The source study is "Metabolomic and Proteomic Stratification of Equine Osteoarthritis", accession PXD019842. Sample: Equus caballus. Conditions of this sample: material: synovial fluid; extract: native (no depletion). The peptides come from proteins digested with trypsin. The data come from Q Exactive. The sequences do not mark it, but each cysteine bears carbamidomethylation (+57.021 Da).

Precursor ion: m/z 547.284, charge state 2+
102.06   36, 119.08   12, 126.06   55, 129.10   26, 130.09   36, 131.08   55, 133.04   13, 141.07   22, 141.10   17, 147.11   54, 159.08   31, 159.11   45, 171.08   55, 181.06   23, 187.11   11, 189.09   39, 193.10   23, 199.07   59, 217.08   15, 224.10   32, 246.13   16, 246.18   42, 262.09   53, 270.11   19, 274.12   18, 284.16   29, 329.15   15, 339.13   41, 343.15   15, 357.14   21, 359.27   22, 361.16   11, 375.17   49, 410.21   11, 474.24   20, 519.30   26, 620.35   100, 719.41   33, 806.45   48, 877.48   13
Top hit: ESASVTCLVK
Confidence: 99%
Modified residues: only the fixed ones | Matched intensity: 75% | Source protein: Ig mu chain C region (IGHM, A0A3Q2H908) | Organism: Equus caballus | Observed mass: 1092.553 Da
Interpreted peaks: 147.11 y1, 246.18 y2, 359.27 y3, 519.30 y4, 620.35 y5, 719.41 y6, 806.45 y7, 877.48 y8, 217.08 b2, 129.10 y1-H2O, 130.09 y1-NH3, 199.07 b2-H2O, 270.11 b3-H2O, 357.14 b4-H2O, 102.06 a1, 189.09 a2, 131.08 SA-CO internal, 141.07 SA-H2O internal, 159.08 SA internal, 159.11 SV-CO internal, 187.11 SV internal, 246.13 CL-CO internal, 262.09 TC internal, 274.12 CL internal, 343.15 VTC-H2O internal, 361.16 VTC internal, 375.17 TCL internal, 474.24 VTCL internal, 133.04 immonium C(cam)